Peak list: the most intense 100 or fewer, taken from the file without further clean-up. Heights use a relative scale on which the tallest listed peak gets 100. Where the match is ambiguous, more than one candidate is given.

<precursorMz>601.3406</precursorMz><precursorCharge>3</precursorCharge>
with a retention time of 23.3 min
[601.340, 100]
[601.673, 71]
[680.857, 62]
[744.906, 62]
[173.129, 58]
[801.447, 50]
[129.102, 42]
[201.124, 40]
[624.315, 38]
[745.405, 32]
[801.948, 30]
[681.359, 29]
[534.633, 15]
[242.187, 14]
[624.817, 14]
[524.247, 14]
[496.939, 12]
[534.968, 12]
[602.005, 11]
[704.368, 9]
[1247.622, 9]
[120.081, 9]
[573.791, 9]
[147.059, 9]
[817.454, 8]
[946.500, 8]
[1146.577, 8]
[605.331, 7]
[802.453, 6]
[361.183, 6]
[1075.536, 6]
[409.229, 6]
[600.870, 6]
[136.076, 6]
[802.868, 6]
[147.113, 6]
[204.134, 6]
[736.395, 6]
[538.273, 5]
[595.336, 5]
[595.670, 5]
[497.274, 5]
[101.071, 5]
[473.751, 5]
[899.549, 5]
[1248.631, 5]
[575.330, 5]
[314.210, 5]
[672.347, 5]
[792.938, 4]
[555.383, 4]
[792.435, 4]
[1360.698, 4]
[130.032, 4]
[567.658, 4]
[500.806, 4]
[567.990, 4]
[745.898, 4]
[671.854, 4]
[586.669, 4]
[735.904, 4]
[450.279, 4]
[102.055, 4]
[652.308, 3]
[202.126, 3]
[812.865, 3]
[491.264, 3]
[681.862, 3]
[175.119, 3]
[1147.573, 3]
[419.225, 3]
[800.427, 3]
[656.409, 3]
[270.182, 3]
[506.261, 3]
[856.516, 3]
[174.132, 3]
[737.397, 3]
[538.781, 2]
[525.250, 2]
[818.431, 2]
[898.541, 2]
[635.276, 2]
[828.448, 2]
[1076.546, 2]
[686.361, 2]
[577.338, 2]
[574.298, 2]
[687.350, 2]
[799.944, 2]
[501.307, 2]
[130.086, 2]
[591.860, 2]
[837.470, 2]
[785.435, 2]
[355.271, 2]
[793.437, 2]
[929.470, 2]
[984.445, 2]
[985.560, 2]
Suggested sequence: TVIKITAEELERSQGK
Confidence: 99%
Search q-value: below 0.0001; Neutral mass: 1801.000 Da; Stretches of unproven order: none
Matched peaks: 101.07 -> imm(Q), 102.06 -> imm(E), 129.10 -> y1-H2O, 130.09 -> y1-NH3, 147.11 -> y1, 173.13 -> a2, 174.13 -> a2 isotope, 201.12 -> b2, 202.13 -> b2 isotope, 204.13 -> y2, 242.19 -> internal IK, 314.21 -> b3, 355.27 -> internal IKI, 409.23 -> y7++, 419.23 -> y4, 473.75 -> y8++, 496.94 -> y13+++, 497.27 -> y13+++ isotope, 534.63 -> y14+++, 534.97 -> y14+++ isotope, 538.27 -> y9++, 555.38 -> b5, 567.66 -> y15+++, 567.99 -> y15+++ isotope, 573.79 -> y10++, 574.30 -> y10++ isotope, 575.33 -> y5, 595.34 -> parent-H2O+++, 595.67 -> parent-H2O+++ isotope, 601.34 -> parent+++, 601.67 -> parent+++ isotope, 602.01 -> parent+++ 2nd isotope, 624.32 -> y11++, 624.82 -> y11++ isotope, 671.85 -> y12-H2O++, 672.35 -> y12-NH3++, 680.86 -> y12++, 681.36 -> y12++ isotope, 681.86 -> y12++ 2nd isotope, 686.36 -> y6-H2O, 687.35 -> y6-NH3, 704.37 -> y6, 735.90 -> b13++, 736.40 -> y13-NH3++, 744.91 -> y13++, 745.41 -> y13++ isotope, 792.44 -> y14-H2O++, 792.94 -> y14-H2O++ isotope, 793.44 -> y14-H2O++ 2nd isotope, 799.94 -> b14++, 800.43 -> y7-NH3, 801.45 -> y14++, 801.95 -> y14++ isotope, 802.45 -> y14++ 2nd isotope, 817.45 -> y7, 828.45 -> b15++, 856.52 -> b8, 929.47 -> y8-NH3, 946.50 -> y8, 985.56 -> b9, 1075.54 -> y9, 1076.55 -> y9 isotope, 1146.58 -> y10, 1147.57 -> y10 isotope, 1247.62 -> y11, 1248.63 -> y11 isotope, 1360.70 -> y12

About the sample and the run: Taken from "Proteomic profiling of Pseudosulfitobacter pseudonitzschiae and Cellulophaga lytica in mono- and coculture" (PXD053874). Organisms in this study: Cellulophaga lytica and Pseudosulfitobacter pseudonitzschiae. The sample: material: cells from agar colonies; medium: RMAR agar (1.2% agar). Proteolysis was carried out with trypsin. Precursors were fragmented using HCD; instrument: Orbitrap Exploris 480.